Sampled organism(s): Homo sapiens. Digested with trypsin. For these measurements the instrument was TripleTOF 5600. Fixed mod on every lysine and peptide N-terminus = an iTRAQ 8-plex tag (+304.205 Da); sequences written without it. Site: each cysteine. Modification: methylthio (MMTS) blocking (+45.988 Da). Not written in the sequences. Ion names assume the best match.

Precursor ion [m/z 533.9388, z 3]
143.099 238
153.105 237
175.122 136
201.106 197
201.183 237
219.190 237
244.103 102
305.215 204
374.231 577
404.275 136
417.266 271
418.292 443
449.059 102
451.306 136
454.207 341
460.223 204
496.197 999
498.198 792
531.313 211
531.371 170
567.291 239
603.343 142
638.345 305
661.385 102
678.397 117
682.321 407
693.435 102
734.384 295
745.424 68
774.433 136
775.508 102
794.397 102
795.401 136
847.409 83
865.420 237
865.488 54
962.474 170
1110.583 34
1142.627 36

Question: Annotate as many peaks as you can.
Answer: 603.343 [y5]; 734.384 [y6 +M]; 865.420 [y7 +M]; 962.474 [y8 +P]; 454.207 [b1 +C]; 567.291 [b2 +L]; 847.409 [y7-H2O]

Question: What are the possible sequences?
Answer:
- CLAPMMSEVIR	0.99

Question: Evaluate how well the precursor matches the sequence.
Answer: Calculation gives m/z 533.9393, hence an error of -0.9 ppm.

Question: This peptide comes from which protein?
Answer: Trifunctional enzyme subunit alpha, mitochondrial (HADHA, P40939), residues 550 to 560.